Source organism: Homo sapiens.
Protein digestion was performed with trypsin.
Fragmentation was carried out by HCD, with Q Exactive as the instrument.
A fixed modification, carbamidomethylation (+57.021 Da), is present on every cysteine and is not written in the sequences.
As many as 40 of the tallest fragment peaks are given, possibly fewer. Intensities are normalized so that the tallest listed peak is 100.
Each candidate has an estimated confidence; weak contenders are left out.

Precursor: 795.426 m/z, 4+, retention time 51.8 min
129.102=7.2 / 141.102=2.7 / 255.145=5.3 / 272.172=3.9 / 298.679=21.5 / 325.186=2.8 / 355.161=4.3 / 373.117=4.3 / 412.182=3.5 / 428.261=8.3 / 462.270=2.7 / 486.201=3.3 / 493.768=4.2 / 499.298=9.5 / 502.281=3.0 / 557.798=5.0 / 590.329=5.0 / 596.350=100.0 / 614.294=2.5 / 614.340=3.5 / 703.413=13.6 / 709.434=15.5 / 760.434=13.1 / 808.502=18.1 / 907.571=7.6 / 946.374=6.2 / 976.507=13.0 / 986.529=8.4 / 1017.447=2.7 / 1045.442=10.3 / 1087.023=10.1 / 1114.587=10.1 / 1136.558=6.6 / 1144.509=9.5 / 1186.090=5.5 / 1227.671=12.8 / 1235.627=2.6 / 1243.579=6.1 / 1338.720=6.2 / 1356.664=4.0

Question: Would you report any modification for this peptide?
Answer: Nope.

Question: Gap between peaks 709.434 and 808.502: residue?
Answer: The interval measures 99.068 and matches valine (V), residue mass 99.068.

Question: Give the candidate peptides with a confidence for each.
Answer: AAVKGYLGPEQLPDCLKGCDVVVIPAGVPR
Estimated confidence: near certain, 99%

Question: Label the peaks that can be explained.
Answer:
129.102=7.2 unknown / 141.102=2.7 unknown / 255.145=5.3 y2-NH3 / 272.172=3.9 y2 / 298.679=21.5 y6 2+ / 325.186=2.8 internal PAGV / 355.161=4.3 internal PEQ / 373.117=4.3 internal PDC / 412.182=3.5 internal GPEQ / 428.261=8.3 y4 / 462.270=2.7 internal KGYL / 486.201=3.3 internal LPDC / 493.768=4.2 b10 2+ / 499.298=9.5 y5 / 502.281=3.0 unknown / 557.798=5.0 b11 2+ / 590.329=5.0 b6 / 596.350=100.0 y6 / 614.294=2.5 internal PDCLK / 614.340=3.5 b12 2+ / 703.413=13.6 b7 / 709.434=15.5 y7 / 760.434=13.1 b8 / 808.502=18.1 y8 / 907.571=7.6 y9 / 946.374=6.2 unknown / 976.507=13.0 y18 2+ / 986.529=8.4 b10 / 1017.447=2.7 unknown / 1045.442=10.3 unknown / 1087.023=10.1 b20 2+ / 1114.587=10.1 b11 / 1136.558=6.6 b21 2+ / 1144.509=9.5 unknown / 1186.090=5.5 b22 2+ / 1227.671=12.8 b12 / 1235.627=2.6 b23 2+ / 1243.579=6.1 unknown / 1338.720=6.2 y13 / 1356.664=4.0 unknown

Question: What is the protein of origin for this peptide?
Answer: Malate dehydrogenase, mitochondrial (MDH2, P40926), residues 75 to 104.

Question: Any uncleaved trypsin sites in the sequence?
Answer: Yes; the enzyme missed 2, after K4 and K17.

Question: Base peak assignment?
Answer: Ion: y6. m/z: 596.350. Corresponds to the last 6 residues (PAGVPR), charge 1+.

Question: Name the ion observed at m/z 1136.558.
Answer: The identity of the m/z 1136.558 peak is b21 2+: the first 21 residues (AAVKGYLGPEQLPDCLKGCDV), charge 2+.